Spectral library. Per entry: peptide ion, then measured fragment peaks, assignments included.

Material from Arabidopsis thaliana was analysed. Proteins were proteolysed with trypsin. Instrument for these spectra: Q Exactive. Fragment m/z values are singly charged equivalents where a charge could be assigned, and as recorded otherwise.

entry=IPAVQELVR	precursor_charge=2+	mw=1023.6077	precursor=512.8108
(120.081,160)
(122.081,412)
(129.054,22)
(129.066,27)
(129.102,47)
(136.075,62)
(141.102,32) [int. PA-28]
(143.117,22)
(166.086,111)
(169.060,21)
(169.097,103) [int. PA]
(169.133,20)
(175.118,37) [y1]
(183.149,27) [a2]
(185.164,78) [int. LV-28]
(186.087,27)
(197.128,30)
(211.143,29) [b2]
(213.159,32) [int. LV]
(234.144,34)
(240.097,23)
(241.101,24)
(268.165,28) [int. PAV]
(284.196,24)
(289.672,29)
(344.197,25)
(376.149,62)
(379.150,65)
(381.212,67)
(516.313,62) [y4]
(577.332,54)
(578.335,57)
(614.761,26)
(641.371,119)
(644.370,124) [y5]
(743.438,176) [y6]
(746.344,95)
(814.475,297) [y7]
(911.529,999) [y8]
(1024.610,47) [p]
END
Reliability: very high, 99%

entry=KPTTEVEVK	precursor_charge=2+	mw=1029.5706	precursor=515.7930
(120.365,15)
(129.102,404) [y1-18]
(130.086,45) [y1-17]
(136.076,256)
(147.113,225) [y1]
(175.119,24)
(187.461,23)
(197.874,20)
(209.128,57) [b2-17]
(213.613,21)
(224.479,20)
(226.155,85) [b2]
(246.181,367) [y2]
(270.866,27)
(322.662,32)
(328.314,23)
(351.446,25)
(357.211,29) [y3-18]
(366.219,38)
(375.225,45) [y3]
(404.192,26)
(429.199,29) [int. PTTE]
(452.294,35)
(483.727,35)
(484.230,51)
(506.786,69) [p-18^2]
(507.281,262) [p-17^2]
(557.292,32) [b5]
(631.473,33)
(641.333,31)
(656.364,30) [b6]
(657.308,54) [int. PTTEVE]
(704.383,167) [y6]
(785.403,262) [b7]
(805.432,190) [y7]
(884.475,39) [b8]
(902.485,999) [y8]
(968.207,34)
(1029.449,68)
(1030.580,951) [p]
END
Reliability: very high, 99%